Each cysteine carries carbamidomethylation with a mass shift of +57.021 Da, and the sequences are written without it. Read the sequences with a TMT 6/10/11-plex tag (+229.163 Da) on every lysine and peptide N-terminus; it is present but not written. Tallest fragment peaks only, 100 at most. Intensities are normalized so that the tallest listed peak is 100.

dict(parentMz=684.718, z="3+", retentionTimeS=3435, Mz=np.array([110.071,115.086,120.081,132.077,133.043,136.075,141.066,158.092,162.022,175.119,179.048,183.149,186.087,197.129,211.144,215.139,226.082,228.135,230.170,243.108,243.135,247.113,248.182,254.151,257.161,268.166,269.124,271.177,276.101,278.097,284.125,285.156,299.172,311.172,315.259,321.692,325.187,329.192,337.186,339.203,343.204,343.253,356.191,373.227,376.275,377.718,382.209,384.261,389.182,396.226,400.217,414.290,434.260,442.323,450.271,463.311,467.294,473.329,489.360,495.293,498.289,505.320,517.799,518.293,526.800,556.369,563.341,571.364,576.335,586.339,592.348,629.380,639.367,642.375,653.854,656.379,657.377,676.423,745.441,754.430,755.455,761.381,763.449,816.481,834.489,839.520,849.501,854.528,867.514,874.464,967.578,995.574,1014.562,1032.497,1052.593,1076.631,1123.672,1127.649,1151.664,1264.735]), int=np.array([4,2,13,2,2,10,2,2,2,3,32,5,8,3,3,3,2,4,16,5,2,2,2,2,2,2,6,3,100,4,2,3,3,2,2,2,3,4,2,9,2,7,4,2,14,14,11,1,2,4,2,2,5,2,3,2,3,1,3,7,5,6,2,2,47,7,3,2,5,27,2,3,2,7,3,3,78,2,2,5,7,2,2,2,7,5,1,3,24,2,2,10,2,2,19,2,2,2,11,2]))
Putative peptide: IAGDAPLQGVLGGALTIPC
Match confidence: 0.99
Modified residues: only the fixed ones; Chemical formula: C88[13C]4H155N22[15N]O27S; Monoisotopic mass: 2051.1288 Da; Matched intensity: 59%; Bonds covered: 13 of 18; Protein's organism: Homo sapiens; Neutral mass: 2051.132 Da; Cleavage: one end was not made by the enzyme
Ions assigned: 133.043: immonium C(cam), 158.092: int QG-CO, 179.048: y1, 183.149: int PL-CO, 186.087: int QG, 197.129: int LT-H2O, 211.144: int PL, 215.139: int LT, 228.135: int LGG, 230.170: cleaved tag, 276.101: y2, 284.125: int DAP, 285.156: int QGV, 299.172: int LQG, 315.259: a1, 339.203: int PLQ, 343.253: b1, 389.182: y3, 396.226: int PLQG, 414.290: b2, 495.293: int PLQGV, 586.339: b4, 629.380: a5, 639.367: b5-H2O, 657.377: b5, 754.430: b6, 839.520: a7, 849.501: b7-H2O, 867.514: b7, 967.578: a8, 995.574: b8, 1052.593: b9, 1123.672: a10, 1151.664: b10, 1264.735: b11

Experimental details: The analysed material came from Homo sapiens. The sample: material: vitreous humor. enzyme=trypsin. The mass spectrometer used was Orbitrap Exploris 480, with HCD as the fragmentation method.